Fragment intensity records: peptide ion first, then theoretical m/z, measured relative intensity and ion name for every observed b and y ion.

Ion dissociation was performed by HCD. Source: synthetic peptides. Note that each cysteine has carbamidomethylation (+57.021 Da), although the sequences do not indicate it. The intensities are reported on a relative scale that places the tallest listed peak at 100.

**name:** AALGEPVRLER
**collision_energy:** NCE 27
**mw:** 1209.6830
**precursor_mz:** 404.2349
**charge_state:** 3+
# peak_mz  abundance  Annotation
143.081  13  b(2)
175.119  6  y(1)
385.238  20  y(6)(2+)
449.759  5  y(7)(2+)
478.270  96  y(8)(2+)
534.812  100  y(9)(2+)
570.330  21  y(10)(2+)
//

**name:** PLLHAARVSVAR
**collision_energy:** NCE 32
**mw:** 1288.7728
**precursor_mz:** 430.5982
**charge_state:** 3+
# peak_mz  abundance  Annotation
175.119  15  y(1)
211.144  20  b(2)
246.156  1  y(2)
324.228  2  b(3)
345.224  1  y(3)
379.735  6  y(7)(2+)
380.235  1  b(7)(2+)
415.254  24  y(8)(2+)
432.257  7  y(4)
461.287  1  b(4)
483.783  61  y(9)(2+)
531.325  8  y(5)
532.324  6  b(5)
540.325  100  y(10)(2+)
596.867  65  y(11)(2+)
//

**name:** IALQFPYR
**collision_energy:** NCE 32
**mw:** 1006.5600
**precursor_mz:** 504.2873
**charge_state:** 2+
# peak_mz  abundance  Annotation
175.119  13  y(1)
185.128  62  b(2)
298.213  6  b(3)
338.182  3  y(2)
355.685  2  y(5)(2+)
412.227  2  y(6)(2+)
426.271  2  b(4)
435.235  51  y(3)
582.303  100  y(4)
710.362  61  y(5)
823.446  67  y(6)
894.483  49  y(7)
//

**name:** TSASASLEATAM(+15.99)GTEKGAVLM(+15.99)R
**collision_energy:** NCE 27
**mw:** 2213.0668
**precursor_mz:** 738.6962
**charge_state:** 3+
# peak_mz  abundance  Annotation
175.119  5  y(1)
189.087  19  b(2)
260.124  4  b(3)
347.156  7  b(4)
418.193  7  b(5)
435.238  4  y(3)
505.225  4  b(6)
534.307  5  y(4)
539.290  4  y(10)(2+)
612.807  6  y(11)(2+)
618.309  5  b(7)
648.326  13  y(12)(2+)
662.365  6  y(6)
698.850  19  y(13)(2+)
734.368  43  y(14)(2+)
798.890  63  y(15)(2+)
855.432  54  y(16)(2+)
890.425  7  b(19)(2+)
898.948  100  y(17)(2+)
934.466  49  y(18)(2+)
977.982  55  y(19)(2+)
1013.501  32  y(20)(2+)
//

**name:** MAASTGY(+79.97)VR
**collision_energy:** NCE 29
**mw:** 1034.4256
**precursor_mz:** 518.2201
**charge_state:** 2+
# peak_mz  abundance  Annotation
175.119  12  y(1)
203.085  71  b(2)
274.122  35  b(3)
274.187  3  y(2)
338.147  7  y(5)(2+)
361.154  5  b(4)
381.663  6  y(6)(2+)
417.181  3  y(7)(2+)
517.217  6  y(3)
574.238  49  y(4)
675.286  54  y(5)
762.318  84  y(6)
833.355  100  y(7)
904.392  40  y(8)
//

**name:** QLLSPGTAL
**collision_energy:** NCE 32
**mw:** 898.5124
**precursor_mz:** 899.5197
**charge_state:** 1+
# peak_mz  abundance  Annotation
203.139  2  y(2)
242.150  13  b(2)
304.187  4  y(3)
355.234  14  b(3)
361.208  2  y(4)
442.266  6  b(4)
458.261  100  y(5)
545.293  21  y(6)
697.388  2  b(7)
768.425  2  b(8)
//

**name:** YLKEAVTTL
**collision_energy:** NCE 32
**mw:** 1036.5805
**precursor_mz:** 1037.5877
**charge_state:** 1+
# peak_mz  abundance  Annotation
277.155  20  b(2)
405.250  19  b(3)
534.292  86  b(4)
605.329  100  b(5)
704.398  98  b(6)
761.440  30  y(7)
805.445  38  b(7)
906.493  24  b(8)
//